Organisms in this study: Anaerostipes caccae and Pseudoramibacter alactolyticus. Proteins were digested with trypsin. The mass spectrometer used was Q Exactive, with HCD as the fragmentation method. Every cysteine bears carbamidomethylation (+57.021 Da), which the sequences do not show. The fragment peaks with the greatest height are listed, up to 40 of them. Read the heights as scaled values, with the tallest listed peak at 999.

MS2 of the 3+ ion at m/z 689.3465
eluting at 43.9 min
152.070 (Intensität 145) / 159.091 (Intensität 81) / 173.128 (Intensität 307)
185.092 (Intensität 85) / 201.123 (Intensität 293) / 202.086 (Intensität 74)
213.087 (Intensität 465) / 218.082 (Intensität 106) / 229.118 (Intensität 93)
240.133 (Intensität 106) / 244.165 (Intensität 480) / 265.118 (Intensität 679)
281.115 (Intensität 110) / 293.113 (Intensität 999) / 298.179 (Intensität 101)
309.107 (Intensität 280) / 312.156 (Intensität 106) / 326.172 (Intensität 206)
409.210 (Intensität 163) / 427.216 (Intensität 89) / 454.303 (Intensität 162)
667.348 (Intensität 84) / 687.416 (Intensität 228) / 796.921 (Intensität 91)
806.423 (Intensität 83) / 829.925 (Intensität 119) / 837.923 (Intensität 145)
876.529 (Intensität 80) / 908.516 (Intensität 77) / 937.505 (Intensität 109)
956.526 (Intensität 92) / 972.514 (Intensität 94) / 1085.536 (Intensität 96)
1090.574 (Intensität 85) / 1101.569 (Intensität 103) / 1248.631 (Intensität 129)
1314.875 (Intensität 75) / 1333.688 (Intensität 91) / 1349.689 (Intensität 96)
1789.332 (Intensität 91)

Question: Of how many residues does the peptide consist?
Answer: 17 residues.

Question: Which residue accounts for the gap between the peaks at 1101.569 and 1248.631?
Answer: Subtraction gives 147.062, which matches the residue mass of phenylalanine (F) (147.068).

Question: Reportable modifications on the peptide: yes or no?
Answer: Yes, as follows: oxidation on M11.

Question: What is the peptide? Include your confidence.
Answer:
- YEVPDITFEDM(ox)QKPLPK (prob. 0.99)

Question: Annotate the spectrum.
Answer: internal-PD-CO 185.092 | internal-EV-CO 201.123 | internal-PD 213.087 | internal-EV 229.118 | y2 244.165 | a2 265.118 | b2 293.113 | internal-VPD 312.156 | internal-EVP 326.172 | internal-PDIT 427.216 | y4 454.303 | y14++ 837.923 | y8-CH4SO 908.516 | y8 972.514 | y9 1101.569 | y10 1248.631 | y11 1349.689

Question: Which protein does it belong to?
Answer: Alcohol dehydrogenase, iron-dependent (HMP0721_2053, E6MJ68, Pseudoramibacter alactolyticus), residues 116 to 132.

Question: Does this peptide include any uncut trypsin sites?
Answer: No missed cleavages.